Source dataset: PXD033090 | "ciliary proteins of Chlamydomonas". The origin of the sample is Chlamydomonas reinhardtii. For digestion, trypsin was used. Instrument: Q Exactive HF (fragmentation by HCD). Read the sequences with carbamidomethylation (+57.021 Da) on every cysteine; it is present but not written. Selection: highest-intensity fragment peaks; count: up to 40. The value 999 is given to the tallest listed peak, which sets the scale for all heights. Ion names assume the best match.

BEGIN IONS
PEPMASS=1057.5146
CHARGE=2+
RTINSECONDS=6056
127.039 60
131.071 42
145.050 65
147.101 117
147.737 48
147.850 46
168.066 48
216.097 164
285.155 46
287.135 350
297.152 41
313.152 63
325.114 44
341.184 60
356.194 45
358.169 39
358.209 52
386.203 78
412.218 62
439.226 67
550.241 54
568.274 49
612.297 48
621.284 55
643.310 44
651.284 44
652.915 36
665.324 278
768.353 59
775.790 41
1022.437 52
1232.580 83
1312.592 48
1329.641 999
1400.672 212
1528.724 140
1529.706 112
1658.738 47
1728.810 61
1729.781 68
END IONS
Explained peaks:
mz,ion
216.097,b2
285.155,NAV internal
287.135,b3
356.194,NAVA internal
358.209,a4
386.203,b4
439.226,b5-H2O
550.241,y4
568.274,b6-H2O
621.284,y5
643.310,b7
665.324,y11++
768.353,b9-NH3
1022.437,y8
1232.580,y10
1312.592,y11-NH3
1329.641,y11
1400.672,y12
1528.724,y14
1728.810,y16
Peptide call: TNAVAEGAAPPLCQLASQCR
Estimated confidence: 99%
Mods: only the fixed ones
Molecular formula: C86H144N28O30S2
Monoisotopic mass: 2113.0045 Da
Bonds covered: 11 of 19
From protein: Radial spike protein 8 (RSP8, Q27YU6)
Protein positions: 78-97